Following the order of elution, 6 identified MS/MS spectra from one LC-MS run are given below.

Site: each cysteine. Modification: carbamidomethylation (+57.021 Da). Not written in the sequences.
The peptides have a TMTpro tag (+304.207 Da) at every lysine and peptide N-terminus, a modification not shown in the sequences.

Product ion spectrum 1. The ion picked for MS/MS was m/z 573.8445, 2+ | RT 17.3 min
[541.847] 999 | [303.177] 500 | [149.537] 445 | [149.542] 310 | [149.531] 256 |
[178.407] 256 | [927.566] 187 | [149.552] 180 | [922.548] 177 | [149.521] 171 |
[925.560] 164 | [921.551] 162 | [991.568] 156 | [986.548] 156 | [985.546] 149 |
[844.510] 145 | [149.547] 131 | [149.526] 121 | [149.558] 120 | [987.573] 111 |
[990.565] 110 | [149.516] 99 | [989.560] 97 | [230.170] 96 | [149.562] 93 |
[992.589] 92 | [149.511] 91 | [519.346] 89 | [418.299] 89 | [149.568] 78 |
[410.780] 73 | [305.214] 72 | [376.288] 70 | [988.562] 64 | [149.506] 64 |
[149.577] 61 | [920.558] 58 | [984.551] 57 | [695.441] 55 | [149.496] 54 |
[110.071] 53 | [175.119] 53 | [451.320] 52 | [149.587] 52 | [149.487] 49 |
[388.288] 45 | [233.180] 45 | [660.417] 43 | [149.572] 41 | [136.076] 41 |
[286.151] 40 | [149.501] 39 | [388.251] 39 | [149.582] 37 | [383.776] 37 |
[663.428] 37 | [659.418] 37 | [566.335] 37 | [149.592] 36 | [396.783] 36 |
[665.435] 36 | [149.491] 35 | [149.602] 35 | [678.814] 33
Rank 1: LTPLDQR (highly likely, 90%)
Modifications: only the fixed ones
Matched intensity: 13%
Order taken from the database: P3-D5
Peak annotations: [(303.177, "y2"), (844.510, "b5"), (519.346, "b2"), (418.299, "b1"), (305.214, "tag ion"), (175.119, "y1"), (286.151, "y2-NH3")]

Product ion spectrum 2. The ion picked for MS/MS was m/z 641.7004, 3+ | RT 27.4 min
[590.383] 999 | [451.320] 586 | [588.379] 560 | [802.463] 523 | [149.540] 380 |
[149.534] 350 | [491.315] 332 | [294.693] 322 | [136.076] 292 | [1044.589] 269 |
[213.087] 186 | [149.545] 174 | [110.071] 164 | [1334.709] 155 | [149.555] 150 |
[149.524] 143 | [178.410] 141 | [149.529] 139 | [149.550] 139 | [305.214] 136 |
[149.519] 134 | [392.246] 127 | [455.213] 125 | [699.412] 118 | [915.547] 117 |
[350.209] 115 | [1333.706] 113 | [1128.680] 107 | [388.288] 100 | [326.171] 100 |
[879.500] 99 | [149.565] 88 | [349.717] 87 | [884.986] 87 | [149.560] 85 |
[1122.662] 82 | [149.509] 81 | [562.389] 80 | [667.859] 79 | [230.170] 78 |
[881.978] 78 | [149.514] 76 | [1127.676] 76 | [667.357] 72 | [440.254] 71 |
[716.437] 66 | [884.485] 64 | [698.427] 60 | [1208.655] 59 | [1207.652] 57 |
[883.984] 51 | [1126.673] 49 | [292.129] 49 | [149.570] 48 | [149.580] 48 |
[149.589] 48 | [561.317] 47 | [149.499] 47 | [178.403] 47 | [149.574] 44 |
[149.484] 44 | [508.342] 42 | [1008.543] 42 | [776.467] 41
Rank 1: SVVPDLEYQHK (almost certain, 99%)
Modifications: only the fixed ones
Matched intensity: 65%
Order taken from the database: P4-D5
Peak annotations: [(590.383, "b3"), (451.320, "y1"), (588.379, "y2"), (802.463, "b5"), (491.315, "b2"), (294.693, "y2++"), (136.076, "imm Y"), (1044.589, "b7"), (213.087, "internal PD"), (110.071, "imm H"), (1334.709, "y8 13C"), (305.214, "tag ion"), (392.246, "b1"), (455.213, "internal PDLE"), (699.412, "y3-NH3"), (915.547, "b6"), (350.209, "y3-NH3++"), (1333.706, "y8"), (326.171, "internal PDL"), (879.500, "y4"), (562.389, "a3"), (667.859, "y8++ 13C"), (667.357, "y8++"), (440.254, "y4++"), (716.437, "y3"), (698.427, "y3-H2O"), (1208.655, "b8 13C"), (1207.652, "b8"), (292.129, "internal YQ"), (561.317, "y6++"), (1008.543, "y5")]

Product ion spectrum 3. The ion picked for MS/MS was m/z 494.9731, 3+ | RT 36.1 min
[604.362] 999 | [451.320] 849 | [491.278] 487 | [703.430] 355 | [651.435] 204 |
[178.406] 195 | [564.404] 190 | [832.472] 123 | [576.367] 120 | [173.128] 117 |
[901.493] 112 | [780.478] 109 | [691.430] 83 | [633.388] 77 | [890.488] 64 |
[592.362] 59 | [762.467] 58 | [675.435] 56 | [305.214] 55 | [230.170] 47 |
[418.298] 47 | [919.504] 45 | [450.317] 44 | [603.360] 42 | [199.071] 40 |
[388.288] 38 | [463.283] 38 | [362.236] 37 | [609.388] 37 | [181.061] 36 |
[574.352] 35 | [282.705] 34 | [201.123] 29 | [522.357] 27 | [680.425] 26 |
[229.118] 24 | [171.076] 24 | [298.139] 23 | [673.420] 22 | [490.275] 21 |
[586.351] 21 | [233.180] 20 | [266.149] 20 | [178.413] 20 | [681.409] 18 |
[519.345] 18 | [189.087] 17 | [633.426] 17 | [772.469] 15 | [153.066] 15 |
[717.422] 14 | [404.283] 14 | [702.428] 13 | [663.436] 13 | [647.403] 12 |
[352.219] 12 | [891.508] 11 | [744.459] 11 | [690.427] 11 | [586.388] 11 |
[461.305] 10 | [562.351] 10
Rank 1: GELVESLK (almost certain, 99%)
Modifications: only the fixed ones
Matched intensity: 76%
Order taken from the database: none
Peak annotations: [(604.362, "b3"), (451.320, "y1"), (491.278, "b2"), (703.430, "b4"), (651.435, "y3"), (564.404, "y2"), (832.472, "b5"), (576.367, "a3"), (173.128, "internal SL-CO"), (901.493, "b6-H2O"), (780.478, "y4"), (762.467, "y4-H2O"), (675.435, "a4"), (305.214, "tag ion"), (919.504, "b6"), (463.283, "a2"), (362.236, "b1"), (282.705, "y2++"), (201.123, "internal SL"), (229.118, "internal VE"), (586.351, "b3-H2O"), (633.426, "y3-H2O"), (891.508, "a6")]

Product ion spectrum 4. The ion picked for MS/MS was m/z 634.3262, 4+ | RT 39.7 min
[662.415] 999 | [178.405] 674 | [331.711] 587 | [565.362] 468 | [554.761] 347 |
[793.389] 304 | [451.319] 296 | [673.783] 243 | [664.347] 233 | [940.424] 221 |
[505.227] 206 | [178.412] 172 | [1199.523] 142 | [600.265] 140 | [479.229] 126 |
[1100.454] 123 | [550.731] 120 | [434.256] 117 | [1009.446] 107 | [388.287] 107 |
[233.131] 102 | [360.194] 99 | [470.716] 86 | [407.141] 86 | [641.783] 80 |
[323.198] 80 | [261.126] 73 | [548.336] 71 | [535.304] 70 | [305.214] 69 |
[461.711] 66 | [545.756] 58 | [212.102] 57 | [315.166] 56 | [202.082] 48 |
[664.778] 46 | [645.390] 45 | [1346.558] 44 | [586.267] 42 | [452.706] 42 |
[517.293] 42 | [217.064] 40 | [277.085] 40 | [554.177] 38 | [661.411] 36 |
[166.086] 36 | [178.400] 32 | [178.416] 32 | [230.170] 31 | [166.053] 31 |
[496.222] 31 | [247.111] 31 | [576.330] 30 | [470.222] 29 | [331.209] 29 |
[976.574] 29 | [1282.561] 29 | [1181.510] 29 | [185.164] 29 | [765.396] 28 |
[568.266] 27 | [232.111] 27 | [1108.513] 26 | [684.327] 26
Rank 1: ETEEM(ox)CVM(ox)LVSNLPNK (almost certain, 99%)
Modifications: oxidation on M5 and oxidation on M8
Matched intensity: 60%
Order taken from the database: L9-V10, S11-L13
Peak annotations: [(662.415, "y3"), (331.711, "y3++"), (565.362, "y2"), (793.389, "b4"), (451.319, "y1"), (664.347, "b3"), (940.424, "b5"), (1199.523, "b7"), (1100.454, "b6"), (434.256, "b1"), (233.131, "internal M(ox)L-CO"), (360.194, "internal VM(ox)L"), (407.141, "internal M(ox)CV"), (323.198, "y3-NH3++"), (261.126, "internal M(ox)L"), (548.336, "y2-NH3"), (535.304, "b2"), (305.214, "tag ion"), (212.102, "internal PN"), (315.166, "internal SNL"), (202.082, "internal SN"), (645.390, "y3-NH3"), (1346.558, "b8"), (517.293, "b2-H2O"), (277.085, "internal EM(ox)"), (554.177, "internal M(ox)CVM(ox)"), (247.111, "internal VM(ox)"), (976.574, "y6"), (1282.561, "b8-CH4SO"), (1181.510, "b7-H2O"), (765.396, "a4")]

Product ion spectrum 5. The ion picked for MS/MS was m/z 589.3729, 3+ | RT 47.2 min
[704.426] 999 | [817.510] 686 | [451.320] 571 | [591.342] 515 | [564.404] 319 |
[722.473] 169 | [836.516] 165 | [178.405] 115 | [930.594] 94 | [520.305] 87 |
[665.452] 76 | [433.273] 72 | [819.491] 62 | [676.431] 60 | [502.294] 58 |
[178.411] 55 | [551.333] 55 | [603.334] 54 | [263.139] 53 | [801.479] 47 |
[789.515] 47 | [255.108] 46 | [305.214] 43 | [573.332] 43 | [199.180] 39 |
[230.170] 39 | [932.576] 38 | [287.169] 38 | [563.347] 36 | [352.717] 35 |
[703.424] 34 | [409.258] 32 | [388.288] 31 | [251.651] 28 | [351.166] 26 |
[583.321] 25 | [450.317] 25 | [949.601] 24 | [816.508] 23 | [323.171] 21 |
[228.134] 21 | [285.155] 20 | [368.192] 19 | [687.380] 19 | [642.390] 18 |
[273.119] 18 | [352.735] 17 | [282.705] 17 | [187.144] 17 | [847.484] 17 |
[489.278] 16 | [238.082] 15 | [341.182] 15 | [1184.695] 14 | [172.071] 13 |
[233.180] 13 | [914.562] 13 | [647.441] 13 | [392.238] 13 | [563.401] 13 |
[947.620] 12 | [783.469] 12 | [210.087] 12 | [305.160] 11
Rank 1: QSALLINGTLK (almost certain, 99%)
Modifications: only the fixed ones
Matched intensity: 81%
Order taken from the database: none
Peak annotations: [(704.426, "b4"), (817.510, "b5"), (451.320, "y1"), (591.342, "b3"), (564.404, "y2"), (722.473, "y4"), (836.516, "y5"), (930.594, "b6"), (520.305, "b2"), (665.452, "y3"), (433.273, "b1"), (819.491, "y5-NH3"), (676.431, "a4"), (502.294, "b2-H2O"), (789.515, "a5"), (255.108, "internal NGT-H2O"), (305.214, "tag ion"), (573.332, "b3-H2O"), (932.576, "y6-NH3"), (563.347, "a3"), (949.601, "y6"), (228.134, "internal IN"), (285.155, "internal ING"), (273.119, "internal NGT"), (352.735, "y4-H2O++"), (282.705, "y2++"), (1184.695, "b9-H2O"), (172.071, "internal NG"), (647.441, "y3-H2O")]

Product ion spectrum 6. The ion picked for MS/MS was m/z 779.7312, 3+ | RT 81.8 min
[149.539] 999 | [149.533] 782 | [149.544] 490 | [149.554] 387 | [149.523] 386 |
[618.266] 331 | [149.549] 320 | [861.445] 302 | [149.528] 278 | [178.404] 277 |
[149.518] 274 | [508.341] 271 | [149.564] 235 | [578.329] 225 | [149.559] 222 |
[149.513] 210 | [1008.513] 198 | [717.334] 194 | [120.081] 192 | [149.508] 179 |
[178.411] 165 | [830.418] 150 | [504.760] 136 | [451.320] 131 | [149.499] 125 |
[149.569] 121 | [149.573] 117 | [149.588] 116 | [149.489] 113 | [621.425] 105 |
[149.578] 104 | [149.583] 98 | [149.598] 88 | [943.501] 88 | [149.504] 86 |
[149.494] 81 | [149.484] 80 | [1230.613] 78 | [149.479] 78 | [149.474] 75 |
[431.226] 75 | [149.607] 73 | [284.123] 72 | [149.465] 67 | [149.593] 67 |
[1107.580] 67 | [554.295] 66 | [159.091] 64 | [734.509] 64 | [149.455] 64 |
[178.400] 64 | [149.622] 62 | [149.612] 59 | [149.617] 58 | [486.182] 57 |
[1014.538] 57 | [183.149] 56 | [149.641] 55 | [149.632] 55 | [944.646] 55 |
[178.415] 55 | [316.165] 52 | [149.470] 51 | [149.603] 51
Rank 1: CLPGEFVSEALLVPEGCR (highly likely, 90%)
Modifications: only the fixed ones
Matched intensity: 18%
Order taken from the database: C1-L2, P3-E5, S8-E9, P14-R18
Peak annotations: [(618.266, "y5"), (861.445, "b5"), (578.329, "b2"), (1008.513, "b6"), (717.334, "y6"), (120.081, "imm F"), (830.418, "y7"), (943.501, "y8"), (1230.613, "y11"), (1107.580, "b7"), (1014.538, "y9")]

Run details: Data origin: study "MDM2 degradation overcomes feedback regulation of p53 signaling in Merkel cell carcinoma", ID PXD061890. In terms of species, the sample is from Homo sapiens. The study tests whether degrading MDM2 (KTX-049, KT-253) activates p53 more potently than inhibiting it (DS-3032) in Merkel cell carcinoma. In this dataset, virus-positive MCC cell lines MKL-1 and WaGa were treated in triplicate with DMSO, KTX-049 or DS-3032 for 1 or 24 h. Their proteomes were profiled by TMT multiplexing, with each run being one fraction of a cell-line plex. The enzyme used for digestion was trypsin. The mass spectrometer used was Orbitrap Fusion Lumos, with HCD as the fragmentation method.